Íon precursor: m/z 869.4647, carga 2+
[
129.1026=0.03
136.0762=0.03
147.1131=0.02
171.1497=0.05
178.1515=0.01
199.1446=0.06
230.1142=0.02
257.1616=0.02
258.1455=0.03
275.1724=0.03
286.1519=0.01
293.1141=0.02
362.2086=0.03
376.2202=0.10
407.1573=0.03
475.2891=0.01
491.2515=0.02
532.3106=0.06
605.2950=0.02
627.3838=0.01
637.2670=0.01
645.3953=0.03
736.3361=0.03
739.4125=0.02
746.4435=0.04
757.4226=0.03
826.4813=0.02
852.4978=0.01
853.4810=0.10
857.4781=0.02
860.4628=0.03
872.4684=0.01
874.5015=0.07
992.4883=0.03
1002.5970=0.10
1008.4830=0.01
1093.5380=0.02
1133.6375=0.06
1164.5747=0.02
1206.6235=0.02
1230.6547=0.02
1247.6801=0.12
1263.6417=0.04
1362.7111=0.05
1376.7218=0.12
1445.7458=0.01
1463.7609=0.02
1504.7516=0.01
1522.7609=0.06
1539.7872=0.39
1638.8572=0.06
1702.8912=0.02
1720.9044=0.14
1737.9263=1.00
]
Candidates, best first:
1. VVYENMKQTLGVTQK, probability 99%
Modified residues: none
Chemical formula: C76H128N20O24S
Theoretical neutral mass: 1736.9131 Da
Explained intensity: 87%
Bonds covered: 14 of 14
Protein: Mitochondrial adenyl nucleotide antiporter SLC25A24 (SLC25A24, Q6NUK1)
Organism: Homo sapiens
Order not shown by the fragments: none
Assignments:
y1-H2O	129.10
Imm-Y	136.08
y1	147.11
a2	171.15
b2	199.14
QT internal	230.11
y2-H2O	257.16
y2-NH3	258.15
y2	275.17
YE internal	293.11
b3	362.21
y3	376.22
YEN internal	407.16
y4	475.29
b4	491.25
y5	532.31
b5	605.30
y6-H2O	627.38
y6	645.40
b6	736.34
y7	746.44
y8-NH3	857.48
precursor-H2O(2+)	860.46
y8	874.50
b8	992.49
y9	1002.60
b9	1093.54
y10	1133.64
b10	1206.62
y11-NH3	1230.65
y11	1247.68
b11	1263.64
b12	1362.71
y12	1376.72
b13-H2O	1445.75
b13	1463.76
y13-NH3	1522.76
y13	1539.79
y14	1638.86
precursor	1737.93

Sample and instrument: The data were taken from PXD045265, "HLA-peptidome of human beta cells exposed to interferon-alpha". The sample is from Homo sapiens. Conditions of this sample: strain: ECN90 beta-cell line; material: pancreatic beta cells; treatment: interferon-alpha; fraction: odd HPLC fractions pool. Which protease was used? None; the peptides were measured undigested. Data acquired on Q Exactive HF.